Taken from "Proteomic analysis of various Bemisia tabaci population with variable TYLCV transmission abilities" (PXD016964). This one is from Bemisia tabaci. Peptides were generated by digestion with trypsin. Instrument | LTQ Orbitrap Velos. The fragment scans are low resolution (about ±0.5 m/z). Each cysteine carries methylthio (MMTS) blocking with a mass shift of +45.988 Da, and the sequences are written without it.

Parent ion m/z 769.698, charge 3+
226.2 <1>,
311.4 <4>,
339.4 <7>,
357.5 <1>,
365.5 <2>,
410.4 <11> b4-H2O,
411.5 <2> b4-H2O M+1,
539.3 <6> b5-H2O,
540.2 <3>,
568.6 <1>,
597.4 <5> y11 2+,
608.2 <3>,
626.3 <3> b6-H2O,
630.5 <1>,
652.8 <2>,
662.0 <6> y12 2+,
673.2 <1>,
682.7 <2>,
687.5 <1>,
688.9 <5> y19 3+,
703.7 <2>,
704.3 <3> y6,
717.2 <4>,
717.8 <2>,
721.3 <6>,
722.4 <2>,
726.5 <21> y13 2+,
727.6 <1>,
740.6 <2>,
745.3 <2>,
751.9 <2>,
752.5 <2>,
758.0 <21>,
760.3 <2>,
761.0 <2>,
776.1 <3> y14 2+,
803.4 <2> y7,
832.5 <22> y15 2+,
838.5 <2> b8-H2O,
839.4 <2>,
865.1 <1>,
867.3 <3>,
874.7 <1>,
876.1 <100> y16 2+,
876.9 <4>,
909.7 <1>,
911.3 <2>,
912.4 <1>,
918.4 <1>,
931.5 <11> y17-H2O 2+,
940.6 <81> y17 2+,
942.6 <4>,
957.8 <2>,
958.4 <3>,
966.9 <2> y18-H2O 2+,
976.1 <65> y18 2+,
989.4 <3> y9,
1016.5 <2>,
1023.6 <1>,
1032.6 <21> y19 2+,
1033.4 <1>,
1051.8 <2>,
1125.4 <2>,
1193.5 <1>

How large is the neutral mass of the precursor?
Subtract 1.00728 from the m/z and multiply the result by 3: 2306.072 Da.

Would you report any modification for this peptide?
No, none to report.

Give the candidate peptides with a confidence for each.
ENLAESLVEEGFADVHDSAFK
Confidence in the match: 99%

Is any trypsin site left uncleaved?
None were missed.

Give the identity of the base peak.
The peak at m/z 876.1 comes from y16 2+, that is, the last 16 residues (SLVEEGFADVHDSAFK), charge 2+.

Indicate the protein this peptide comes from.
Micrococcal nuclease (BEMITA_LOCUS5712, A0A9P0A7Z3), residues 575 to 595.